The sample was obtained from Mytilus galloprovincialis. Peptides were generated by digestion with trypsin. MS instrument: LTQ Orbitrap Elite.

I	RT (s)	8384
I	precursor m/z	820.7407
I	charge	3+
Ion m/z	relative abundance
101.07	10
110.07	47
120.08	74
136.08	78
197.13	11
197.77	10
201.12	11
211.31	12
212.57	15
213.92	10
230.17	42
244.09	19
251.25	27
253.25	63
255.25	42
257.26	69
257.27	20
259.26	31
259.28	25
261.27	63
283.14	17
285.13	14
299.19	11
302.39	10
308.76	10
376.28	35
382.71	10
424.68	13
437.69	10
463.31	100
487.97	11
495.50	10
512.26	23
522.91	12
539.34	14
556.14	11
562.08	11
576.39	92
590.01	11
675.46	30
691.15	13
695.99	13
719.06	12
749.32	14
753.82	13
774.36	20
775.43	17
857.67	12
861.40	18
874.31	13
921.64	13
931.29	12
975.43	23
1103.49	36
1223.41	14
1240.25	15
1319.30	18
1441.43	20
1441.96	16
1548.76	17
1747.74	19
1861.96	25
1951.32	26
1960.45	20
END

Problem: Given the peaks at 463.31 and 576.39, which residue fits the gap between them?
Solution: The residue mass of leucine or isoleucine (L/I) is 113.08, which matches the gap of 113.08.

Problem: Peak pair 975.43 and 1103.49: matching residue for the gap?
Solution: The distance between the peaks is 128.06, which fits the residue mass of glutamine (Q), 128.06.

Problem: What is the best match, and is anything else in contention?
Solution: INFHFDSNQYFENEVISK[TMT6plex]
Match confidence: secure, 99%
Other possibilities: nothing close

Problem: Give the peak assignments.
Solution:
101.07 → Imm-Q
110.07 → Imm-H
120.08 → Imm-F
136.08 → Imm-Y
230.17 → intact tag
376.28 → y1
463.31 → y2
512.26 → b4
576.39 → y3
675.46 → y4
774.36 → b6
975.43 → b8
1103.49 → b9